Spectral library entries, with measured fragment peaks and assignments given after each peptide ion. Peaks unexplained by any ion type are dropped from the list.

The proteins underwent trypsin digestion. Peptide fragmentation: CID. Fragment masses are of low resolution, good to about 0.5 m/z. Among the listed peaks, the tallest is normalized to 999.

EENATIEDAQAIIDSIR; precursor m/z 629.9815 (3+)
375.15: 227 <y3> | 425.96: 184 <b4-H2O>
443.91: 163 <b4> | 486.99: 189 <b9^2>
490.07: 600 <y4> | 550.99: 303 <b10^2 or y10^2>
586.69: 933 <b11^2> | 603.22: 999 <y5>
615.79: 345 <y11^2> | 643.23: 781 <b12^2>
672.33: 345 <y12^2> | 699.70: 506 <b13^2>
716.18: 418 <y6> | 717.16: 189 <y6 iso1>
722.77: 428 <y13^2> | 757.30: 181 <b14^2>
787.20: 302 <y7 or b7> | 857.17: 207 <b16^2>
902.12: 246 <b8>
Probability: 0.99